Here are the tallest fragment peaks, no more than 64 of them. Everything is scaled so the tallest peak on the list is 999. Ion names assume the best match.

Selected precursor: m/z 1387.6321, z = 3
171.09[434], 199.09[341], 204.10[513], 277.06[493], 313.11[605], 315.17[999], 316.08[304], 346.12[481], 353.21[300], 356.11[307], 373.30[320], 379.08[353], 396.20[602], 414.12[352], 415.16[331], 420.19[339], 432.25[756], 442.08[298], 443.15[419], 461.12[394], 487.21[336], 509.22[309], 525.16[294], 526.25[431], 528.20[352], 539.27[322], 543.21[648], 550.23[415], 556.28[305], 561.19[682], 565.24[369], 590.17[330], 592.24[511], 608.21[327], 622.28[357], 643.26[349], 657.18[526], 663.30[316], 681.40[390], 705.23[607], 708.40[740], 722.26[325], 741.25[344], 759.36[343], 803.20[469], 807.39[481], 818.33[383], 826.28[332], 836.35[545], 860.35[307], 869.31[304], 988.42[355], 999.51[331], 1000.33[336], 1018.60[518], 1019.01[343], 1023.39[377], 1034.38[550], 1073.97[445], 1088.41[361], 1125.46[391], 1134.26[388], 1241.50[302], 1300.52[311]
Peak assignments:
204.10,y2 +GK
432.25,y4 +VE
561.19,y5 +E
708.40,y6 +F
836.35,y7 +Q
999.51,y8 +Y
199.09,b2 +TP
313.11,b3 +N
414.12,b4 +T
543.21,b5 +E
657.18,b6 +N
1034.38,b9 +TFE
396.20,b4-H2O
525.16,b5-H2O
171.09,a2
Assignment: TPNTENTFEAEDFDTLVDSPFEIGNHQLYQFEVEGK
Probability correct: 0.90
Molecular formula: C185H266N44O66 | Calculated monoisotopic mass: 4159.8811 Da | Mass error: -1.6 ppm | Matched intensity: 30% | Protein: Peptidase M61 (Tery_1038, Q117B4) | Protein positions: 170-205 | Observed mass: 4159.874 Da

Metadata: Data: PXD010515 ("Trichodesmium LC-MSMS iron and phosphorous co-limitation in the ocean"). In terms of species, the sample is from Trichodesmium erythraeum IMS101. Sample details: strain: IMS101. Peptides were produced with trypsin as the protease. Acquired on Orbitrap Fusion. Low-resolution MS/MS; allow 0.5 m/z on fragment masses.